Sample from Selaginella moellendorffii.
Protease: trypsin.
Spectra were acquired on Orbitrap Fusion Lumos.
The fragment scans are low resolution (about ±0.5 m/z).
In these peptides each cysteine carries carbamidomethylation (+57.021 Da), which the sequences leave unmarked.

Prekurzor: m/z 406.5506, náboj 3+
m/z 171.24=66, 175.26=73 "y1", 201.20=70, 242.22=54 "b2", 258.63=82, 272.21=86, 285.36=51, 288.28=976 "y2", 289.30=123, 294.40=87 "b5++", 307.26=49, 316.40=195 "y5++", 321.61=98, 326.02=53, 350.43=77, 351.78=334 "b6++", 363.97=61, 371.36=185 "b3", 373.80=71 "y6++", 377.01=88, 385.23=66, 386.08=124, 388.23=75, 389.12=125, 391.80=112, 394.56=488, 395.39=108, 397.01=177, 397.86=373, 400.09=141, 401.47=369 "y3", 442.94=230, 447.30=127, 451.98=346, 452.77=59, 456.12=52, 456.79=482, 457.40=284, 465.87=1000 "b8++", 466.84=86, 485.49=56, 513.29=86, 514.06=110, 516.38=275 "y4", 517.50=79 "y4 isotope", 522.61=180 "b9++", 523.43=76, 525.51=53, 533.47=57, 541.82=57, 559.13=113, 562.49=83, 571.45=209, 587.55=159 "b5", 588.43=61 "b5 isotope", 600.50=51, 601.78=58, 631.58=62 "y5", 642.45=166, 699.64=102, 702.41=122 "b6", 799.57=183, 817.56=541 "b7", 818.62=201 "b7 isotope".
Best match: KLETDDDIIR
Confidence: high, 99%
Chemical formula: C51H88N14O20 | Theoretical neutral mass: 1216.6299 Da | Precursor mass error: +0.0 ppm | Intensity explained: 46% | Cleavages seen: 8 of 9 | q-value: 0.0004 | Neutral mass: 1216.630 Da